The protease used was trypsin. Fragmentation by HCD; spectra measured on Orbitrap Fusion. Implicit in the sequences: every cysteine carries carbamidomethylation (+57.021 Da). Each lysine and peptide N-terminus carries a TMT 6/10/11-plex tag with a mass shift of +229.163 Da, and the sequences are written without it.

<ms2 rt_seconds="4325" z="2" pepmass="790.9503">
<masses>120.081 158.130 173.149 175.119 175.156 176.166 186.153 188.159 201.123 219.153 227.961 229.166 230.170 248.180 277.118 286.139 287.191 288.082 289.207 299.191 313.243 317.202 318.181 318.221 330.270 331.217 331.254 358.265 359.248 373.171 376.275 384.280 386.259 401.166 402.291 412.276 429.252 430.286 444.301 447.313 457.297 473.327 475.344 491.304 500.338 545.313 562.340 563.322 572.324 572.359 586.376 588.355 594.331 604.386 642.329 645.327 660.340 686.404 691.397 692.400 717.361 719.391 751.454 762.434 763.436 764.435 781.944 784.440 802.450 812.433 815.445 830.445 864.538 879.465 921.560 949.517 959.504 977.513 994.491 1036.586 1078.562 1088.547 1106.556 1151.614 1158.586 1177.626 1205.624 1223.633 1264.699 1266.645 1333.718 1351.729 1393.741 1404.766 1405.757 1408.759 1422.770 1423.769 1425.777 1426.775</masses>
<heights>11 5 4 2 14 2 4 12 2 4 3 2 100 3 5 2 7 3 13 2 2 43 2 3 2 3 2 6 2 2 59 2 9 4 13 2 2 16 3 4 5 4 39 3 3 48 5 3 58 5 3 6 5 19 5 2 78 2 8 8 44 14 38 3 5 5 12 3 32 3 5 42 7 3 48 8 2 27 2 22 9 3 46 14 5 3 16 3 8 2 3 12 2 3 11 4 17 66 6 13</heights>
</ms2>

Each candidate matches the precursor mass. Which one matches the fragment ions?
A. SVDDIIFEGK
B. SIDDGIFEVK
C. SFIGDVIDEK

(B)
Matches among the b and y ions: 5 for A, 18 for B and 4 for C.

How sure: 99%
Marked peaks:
120.081  imm(F)
230.170  whole tag
277.118  internal-FE
286.139  internal-DGI
288.082  internal-DDG
289.207  a1
317.202  b1
318.181  internal-GIF
358.265  y1-18
359.248  y1-17
376.275  y1
401.166  internal-IDDG
402.291  a2
412.276  b2-18
430.286  b2
475.344  y2
545.313  b3
586.376  y3-18
604.386  y3
642.329  b4-18
660.340  b4
717.361  b5
751.454  y4
781.944  precursor-18(2+)
802.450  a6
812.433  b6-18
830.445  b6
864.538  y5
921.560  y6
949.517  a7
959.504  b7-18
977.513  b7
1036.586  y7
1078.562  a8
1088.547  b8-18
1106.556  b8
1151.614  y8
1177.626  a9
1205.624  b9
1264.699  y9